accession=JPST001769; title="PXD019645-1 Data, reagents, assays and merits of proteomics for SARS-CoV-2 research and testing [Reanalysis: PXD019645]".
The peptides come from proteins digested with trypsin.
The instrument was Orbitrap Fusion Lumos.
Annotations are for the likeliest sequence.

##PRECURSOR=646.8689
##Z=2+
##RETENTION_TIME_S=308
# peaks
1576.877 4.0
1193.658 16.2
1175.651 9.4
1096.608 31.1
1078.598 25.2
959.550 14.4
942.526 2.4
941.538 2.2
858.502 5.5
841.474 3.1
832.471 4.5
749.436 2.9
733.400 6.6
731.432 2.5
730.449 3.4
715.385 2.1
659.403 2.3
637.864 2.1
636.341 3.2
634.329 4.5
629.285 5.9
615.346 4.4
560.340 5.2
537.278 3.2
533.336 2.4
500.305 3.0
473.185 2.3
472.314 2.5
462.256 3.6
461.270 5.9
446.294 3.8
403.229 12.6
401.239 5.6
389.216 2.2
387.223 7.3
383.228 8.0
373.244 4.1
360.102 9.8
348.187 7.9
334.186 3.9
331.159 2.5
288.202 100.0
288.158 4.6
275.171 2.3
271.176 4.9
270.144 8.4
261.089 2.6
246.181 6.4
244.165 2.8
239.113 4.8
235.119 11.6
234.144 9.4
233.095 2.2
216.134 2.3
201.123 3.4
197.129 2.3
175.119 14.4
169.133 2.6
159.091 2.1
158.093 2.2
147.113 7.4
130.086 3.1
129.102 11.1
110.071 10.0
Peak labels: 110.071: H immonium, 129.102: y1-H2O, 130.086: y1-NH3, 147.113: y1, 169.133: a2, 197.129: b2, 216.134: y2-H2O, 234.144: y2, 235.119: internal PH, 239.113: internal HT, 331.159: y3-NH3, 334.186: b3, 348.187: y3, 461.270: y4, 560.340: y5, 634.329: b6, 637.864: parent-H2O^2, 659.403: y6, 715.385: b7-H2O, 730.449: y7, 733.400: b7, 832.471: b8, 841.474: y8-NH3, 858.502: y8, 941.538: y9-H2O, 942.526: y9-NH3, 959.550: y9, 1078.598: y10-H2O, 1096.608: y10, 1175.651: y11-H2O, 1193.658: y11
Candidates:
#1 VPHTQAVVLNSK 0.99
Bond coverage: 11 of 11
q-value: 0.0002
Observed mass: 1291.723 Da